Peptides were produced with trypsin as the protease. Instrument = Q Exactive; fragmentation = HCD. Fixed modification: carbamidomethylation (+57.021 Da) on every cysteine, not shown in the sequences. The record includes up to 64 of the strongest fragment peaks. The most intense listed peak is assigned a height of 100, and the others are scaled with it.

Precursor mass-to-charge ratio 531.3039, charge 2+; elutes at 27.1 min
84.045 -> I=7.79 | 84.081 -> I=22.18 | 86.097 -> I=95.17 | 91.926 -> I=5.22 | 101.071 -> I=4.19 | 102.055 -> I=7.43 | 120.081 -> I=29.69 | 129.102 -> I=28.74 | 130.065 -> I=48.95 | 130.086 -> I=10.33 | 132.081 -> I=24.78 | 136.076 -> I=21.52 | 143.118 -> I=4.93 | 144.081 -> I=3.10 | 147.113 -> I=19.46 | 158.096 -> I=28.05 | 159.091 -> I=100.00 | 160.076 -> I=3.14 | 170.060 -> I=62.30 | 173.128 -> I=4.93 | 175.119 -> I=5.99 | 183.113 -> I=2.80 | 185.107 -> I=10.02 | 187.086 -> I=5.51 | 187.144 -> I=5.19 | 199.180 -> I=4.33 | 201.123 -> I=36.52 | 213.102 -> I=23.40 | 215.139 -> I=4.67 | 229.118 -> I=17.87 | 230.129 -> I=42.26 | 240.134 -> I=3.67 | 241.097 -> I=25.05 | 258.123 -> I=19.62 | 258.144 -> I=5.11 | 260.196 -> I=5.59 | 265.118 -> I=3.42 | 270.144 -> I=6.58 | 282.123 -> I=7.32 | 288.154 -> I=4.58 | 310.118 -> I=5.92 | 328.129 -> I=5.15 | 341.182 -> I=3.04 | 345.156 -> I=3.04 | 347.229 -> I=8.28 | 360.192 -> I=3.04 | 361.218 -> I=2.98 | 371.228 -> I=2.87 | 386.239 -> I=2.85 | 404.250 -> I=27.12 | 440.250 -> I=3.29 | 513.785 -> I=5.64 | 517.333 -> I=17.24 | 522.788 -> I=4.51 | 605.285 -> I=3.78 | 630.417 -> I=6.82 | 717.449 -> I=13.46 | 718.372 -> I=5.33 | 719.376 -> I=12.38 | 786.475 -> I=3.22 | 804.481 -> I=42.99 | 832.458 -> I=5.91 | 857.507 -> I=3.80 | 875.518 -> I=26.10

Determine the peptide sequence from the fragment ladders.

The neutral mass calculated from the precursor m/z 531.3039 and charge 2+ is 1060.593 Da.

The y ladder begins at 19.018 (water plus a proton) and is read from the C-terminus:
y1 147.113: +128.095 = K
y2 260.196: +113.083 = L/I
y3 347.229: +87.033 = S
y4 404.250: +57.021 = G
y5 517.333: +113.083 = L/I
y6 630.417: +113.084 = L/I
y7 717.449: +87.032 = S
y8 804.481: +87.032 = S
y9 875.518: +71.037 = A
Whole peptide (MH+) minus the last y ion: 186.08 = W

Starting from a proton (1.007), the b series reads from the N-terminus:
b2 258.123: +257.116 = a gap that fits A + W, or E + Q (order open)
b3 345.156: +87.033 = S

For the matched peptide, WASSLIGSLK, the calculated mass is 1060.592 Da. These steps cannot tell L from I.

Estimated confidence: confident, 99%
Fragment ions:
84.081,imm(K-NH3)
86.097,imm(L/I)
129.102,y1-H2O
130.086,y1-NH3
147.113,y1
159.091,imm(W)
173.128,int. SL-CO
183.113,int. SL-H2O
201.123,int. SL
230.129,a2
240.134,int. IGS-H2O
258.123,b2
258.144,int. IGS
260.196,y2
270.144,int. SSL-H2O
288.154,int. SSL
345.156,b3
347.229,y3
371.228,int. SLIG
386.239,y4-H2O
404.250,y4
517.333,y5
522.788,precursor-NH3^2
630.417,y6
717.449,y7
786.475,y8-H2O
804.481,y8
857.507,y9-H2O
875.518,y9